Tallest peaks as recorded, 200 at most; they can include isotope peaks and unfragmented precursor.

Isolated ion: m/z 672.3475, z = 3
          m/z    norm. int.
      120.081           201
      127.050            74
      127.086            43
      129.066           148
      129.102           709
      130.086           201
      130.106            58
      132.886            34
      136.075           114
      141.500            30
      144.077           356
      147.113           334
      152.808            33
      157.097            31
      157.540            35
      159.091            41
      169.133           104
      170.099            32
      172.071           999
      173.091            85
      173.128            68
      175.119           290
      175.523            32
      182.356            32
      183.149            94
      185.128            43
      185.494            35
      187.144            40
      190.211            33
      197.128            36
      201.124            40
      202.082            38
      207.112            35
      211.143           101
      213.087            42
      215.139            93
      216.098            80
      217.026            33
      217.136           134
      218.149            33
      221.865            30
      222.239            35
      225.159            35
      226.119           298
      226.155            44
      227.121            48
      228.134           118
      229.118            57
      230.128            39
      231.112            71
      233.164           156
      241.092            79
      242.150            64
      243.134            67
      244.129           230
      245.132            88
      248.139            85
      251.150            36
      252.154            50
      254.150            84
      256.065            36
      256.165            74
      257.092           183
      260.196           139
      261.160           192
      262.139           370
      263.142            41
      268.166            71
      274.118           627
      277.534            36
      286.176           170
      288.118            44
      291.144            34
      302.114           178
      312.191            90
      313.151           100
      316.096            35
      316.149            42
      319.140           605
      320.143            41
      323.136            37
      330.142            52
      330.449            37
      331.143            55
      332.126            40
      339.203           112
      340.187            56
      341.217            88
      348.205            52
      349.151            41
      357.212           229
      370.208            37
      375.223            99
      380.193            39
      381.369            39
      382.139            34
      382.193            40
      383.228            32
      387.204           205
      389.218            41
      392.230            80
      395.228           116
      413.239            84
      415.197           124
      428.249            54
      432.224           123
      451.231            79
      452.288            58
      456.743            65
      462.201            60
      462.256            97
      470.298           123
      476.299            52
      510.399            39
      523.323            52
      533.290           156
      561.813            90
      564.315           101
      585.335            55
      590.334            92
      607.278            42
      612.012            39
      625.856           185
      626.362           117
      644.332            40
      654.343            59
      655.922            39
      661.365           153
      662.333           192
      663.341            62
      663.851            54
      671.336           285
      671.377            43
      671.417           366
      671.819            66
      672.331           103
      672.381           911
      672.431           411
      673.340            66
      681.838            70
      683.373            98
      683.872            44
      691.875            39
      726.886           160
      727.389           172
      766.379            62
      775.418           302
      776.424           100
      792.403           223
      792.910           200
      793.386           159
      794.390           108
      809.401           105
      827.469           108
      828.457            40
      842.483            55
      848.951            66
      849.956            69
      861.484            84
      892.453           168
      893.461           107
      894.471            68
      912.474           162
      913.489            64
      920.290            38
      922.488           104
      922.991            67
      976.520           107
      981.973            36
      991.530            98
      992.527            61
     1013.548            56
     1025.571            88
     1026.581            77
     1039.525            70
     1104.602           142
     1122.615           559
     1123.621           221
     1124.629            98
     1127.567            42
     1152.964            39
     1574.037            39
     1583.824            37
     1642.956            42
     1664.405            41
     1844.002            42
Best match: [Carbamyl]-QFLMSDKPLHLEASLDK, 99%
Modified residues: carbamylation on the N-terminus | Calculated monoisotopic mass: 2014.0194 Da | Error: +0.6 ppm | Protein match: Beta-arrestin-1 (ARRB1, P49407) | Residues: 189-205 | Observed mass: 2014.021 Da | Order not shown by the fragments: none
Fragment assignments:
  147.11 y1
  262.14 y2
  375.22 y3
  462.26 y4
  533.29 y5
  662.33 y6
  775.42 y7
  912.47 y8
  456.74 y8++
  1025.57 y9
  1122.62 y10
  561.81 y10++
  625.86 y11++
  683.37 y12++
  726.89 y13++
  792.40 y14++
  848.95 y15++
  922.49 y16++
  172.07 b1
  319.14 b2
  432.22 b3
  129.10 y1-H2O
  130.09 y1-NH3
  244.13 y2-H2O
  357.21 y3-H2O
  1104.60 y10-H2O
  302.11 b2-NH3
  415.20 b3-NH3
  144.08 a1
  291.14 a2
  173.13 internal SL-CO
  183.15 internal PL-CO
  201.12 internal SL
  211.14 internal PL
  215.14 internal LE-CO
  217.14 internal LM-CO
  226.16 internal KP
  229.12 internal LD
  233.16 internal FL-CO
  243.13 internal LE
  245.13 internal LM
  251.15 internal LH
  261.16 internal FL
  288.12 internal EAS
  316.15 internal SLD
  348.21 internal PLH
  380.19 internal HLE
  451.23 internal HLEA
  462.20 internal MSDK
  476.30 internal KPLH
  590.33 internal PLHLE
  661.37 internal PLHLEA
  120.08 Imm-F
  130.11 y1-H2O isotope
  263.14 y2 isotope
  320.14 b2 isotope
  626.36 y11++ isotope
  663.34 y6 isotope
  683.87 y12++ isotope
  727.39 y13++ isotope
  776.42 y7 isotope
  792.91 y14++ isotope
  922.99 y16++ isotope
  1026.58 y9 isotope
  1123.62 y10 isotope
  1124.63 y10 2nd isotope

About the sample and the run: Sample organism: Homo sapiens. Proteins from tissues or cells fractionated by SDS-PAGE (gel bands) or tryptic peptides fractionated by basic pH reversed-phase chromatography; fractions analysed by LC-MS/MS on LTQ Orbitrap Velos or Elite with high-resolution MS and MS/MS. Conditions of this sample: clinical group: histologically normal; time: adult; material: monocytes; extract: basic reversed-phase peptide fractionation; method: basic reversed-phase fractionation, LTQ Orbitrap Elite; fraction: 24. Protein cleavage by trypsin. Precursor fragmentation: HCD.